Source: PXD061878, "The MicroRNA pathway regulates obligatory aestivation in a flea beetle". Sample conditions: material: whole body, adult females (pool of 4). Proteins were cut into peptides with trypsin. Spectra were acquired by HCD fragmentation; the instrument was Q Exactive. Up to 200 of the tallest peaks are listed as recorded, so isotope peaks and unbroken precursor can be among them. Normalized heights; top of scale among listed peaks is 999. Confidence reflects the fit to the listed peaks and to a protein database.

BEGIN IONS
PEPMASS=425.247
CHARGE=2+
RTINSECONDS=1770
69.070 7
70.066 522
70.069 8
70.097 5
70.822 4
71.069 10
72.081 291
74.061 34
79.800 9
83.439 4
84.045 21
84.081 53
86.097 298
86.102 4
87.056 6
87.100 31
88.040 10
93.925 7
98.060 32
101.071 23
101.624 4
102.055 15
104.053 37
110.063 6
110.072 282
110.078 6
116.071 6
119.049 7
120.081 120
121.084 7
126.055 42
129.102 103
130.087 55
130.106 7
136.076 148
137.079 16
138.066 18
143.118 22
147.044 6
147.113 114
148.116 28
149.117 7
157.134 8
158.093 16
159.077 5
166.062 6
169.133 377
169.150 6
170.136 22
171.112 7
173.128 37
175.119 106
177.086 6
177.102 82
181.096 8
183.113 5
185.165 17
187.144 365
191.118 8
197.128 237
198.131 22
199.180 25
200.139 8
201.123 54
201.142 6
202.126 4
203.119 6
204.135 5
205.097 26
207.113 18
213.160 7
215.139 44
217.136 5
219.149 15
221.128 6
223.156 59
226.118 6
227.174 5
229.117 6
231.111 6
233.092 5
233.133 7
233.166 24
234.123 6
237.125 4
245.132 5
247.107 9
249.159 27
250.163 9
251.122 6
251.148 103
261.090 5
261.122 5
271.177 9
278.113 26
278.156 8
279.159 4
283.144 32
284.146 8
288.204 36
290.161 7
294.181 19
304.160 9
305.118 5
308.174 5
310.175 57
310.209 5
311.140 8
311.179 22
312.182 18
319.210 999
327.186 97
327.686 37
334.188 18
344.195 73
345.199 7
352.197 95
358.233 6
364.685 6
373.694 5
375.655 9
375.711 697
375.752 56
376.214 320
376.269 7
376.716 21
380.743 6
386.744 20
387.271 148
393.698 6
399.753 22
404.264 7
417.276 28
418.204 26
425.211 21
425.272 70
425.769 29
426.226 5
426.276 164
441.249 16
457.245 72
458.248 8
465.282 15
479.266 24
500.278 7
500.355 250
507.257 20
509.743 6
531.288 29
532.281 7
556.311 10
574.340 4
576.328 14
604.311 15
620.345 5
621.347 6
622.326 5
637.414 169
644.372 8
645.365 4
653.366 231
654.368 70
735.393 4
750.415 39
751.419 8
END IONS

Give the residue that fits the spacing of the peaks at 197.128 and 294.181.
Gap of 97.053 observed, consistent with residue mass 97.053 for proline (P).

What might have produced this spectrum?
- VPPVFYK, probability 99%

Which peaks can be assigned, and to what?
147.113 is y1 | 310.175 is y2 | 457.245 is y3 | 556.311 is y4 | 653.366 is y5 | 327.186 is y5^2 | 750.415 is y6 | 375.711 is y6^2 | 197.128 is b2 | 294.181 is b3 | 129.102 is y1-H2O | 130.087 is y1-NH3 | 169.133 is a2 | 283.144 is internal-FY-CO | 311.140 is internal-FY | 344.195 is internal-PVF | 441.249 is internal-PPVF | 507.257 is internal-PVFY | 604.311 is internal-PPVFY | 70.066 is imm P | 72.081 is imm V | 84.081 is imm K-NH3 | 120.081 is imm F | 136.076 is imm Y | 121.084 is imm F+i | 130.106 is y1-H2O+i | 137.079 is imm Y+i | 148.116 is y1+i | 149.117 is y1+2i | 170.136 is a2+i | 198.131 is b2+i | 284.146 is internal-FY-CO+i | 311.179 is y2+i | 327.686 is y5^2+i | 345.199 is internal-PVF+i | 376.214 is y6^2+i | 376.716 is y6^2+2i | 458.248 is y3+i | 654.368 is y5+i | 751.419 is y6+i

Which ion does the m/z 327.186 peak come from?
It is y5^2 at m/z 327.186: the last 5 residues (PVFYK), charge 2+.

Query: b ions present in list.
b2 and b3.

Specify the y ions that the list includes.
y1, y2, y3, y4, y5 and y6.

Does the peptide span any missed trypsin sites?
No missed sites.